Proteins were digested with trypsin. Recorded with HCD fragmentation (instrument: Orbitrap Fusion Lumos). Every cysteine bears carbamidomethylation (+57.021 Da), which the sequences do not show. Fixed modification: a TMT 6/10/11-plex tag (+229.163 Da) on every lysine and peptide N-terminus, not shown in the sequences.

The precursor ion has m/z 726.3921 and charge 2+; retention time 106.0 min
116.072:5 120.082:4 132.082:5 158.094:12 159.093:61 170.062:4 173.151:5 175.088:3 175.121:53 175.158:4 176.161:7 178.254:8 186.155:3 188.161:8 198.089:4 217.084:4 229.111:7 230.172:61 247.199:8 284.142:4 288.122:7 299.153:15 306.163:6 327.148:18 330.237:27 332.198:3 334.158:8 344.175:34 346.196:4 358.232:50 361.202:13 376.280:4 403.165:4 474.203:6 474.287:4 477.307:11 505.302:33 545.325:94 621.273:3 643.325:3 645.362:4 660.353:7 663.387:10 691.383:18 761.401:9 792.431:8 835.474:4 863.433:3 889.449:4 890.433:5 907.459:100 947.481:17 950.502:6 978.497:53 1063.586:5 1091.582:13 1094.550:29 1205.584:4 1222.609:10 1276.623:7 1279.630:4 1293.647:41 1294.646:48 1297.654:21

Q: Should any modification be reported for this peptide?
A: No, none.

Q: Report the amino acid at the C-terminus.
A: Arginine, R.

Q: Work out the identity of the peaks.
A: 120.082 -> F immonium | 158.094 -> y1-NH3 | 159.093 -> W immonium | 175.121 -> y1 | 217.084 -> TD internal | 230.172 -> intact tag | 288.122 -> TDA internal | 306.163 -> FW-CO internal | 330.237 -> a1 | 334.158 -> FW internal | 344.175 -> y2-NH3 | 358.232 -> b1 | 361.202 -> y2 | 403.165 -> WTD internal | 474.203 -> WTDA internal | 474.287 -> y3 | 477.307 -> a2 | 505.302 -> b2 | 545.325 -> y4 | 643.325 -> y5-NH3 | 660.353 -> y5 | 663.387 -> a3 | 691.383 -> b3 | 761.401 -> y6 | 792.431 -> b4 | 889.449 -> b5-H2O | 890.433 -> b5-NH3 | 907.459 -> b5 | 947.481 -> y7 | 950.502 -> a6 | 978.497 -> b6 | 1063.586 -> a7 | 1091.582 -> b7 | 1094.550 -> y8

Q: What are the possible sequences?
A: QFWTDAIWR
Confidence in the match: high, 99%
Other possibilities: n/a

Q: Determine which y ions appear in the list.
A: y1, y2, y3, y4, y5, y6, y7 and y8.

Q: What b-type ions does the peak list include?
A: b1, b2, b3, b4, b5, b6 and b7.

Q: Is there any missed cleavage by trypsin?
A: There are none.

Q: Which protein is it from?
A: Iron-sulfur cluster carrier protein (Dhaf_1985, B8FRB0), residues 136 to 144.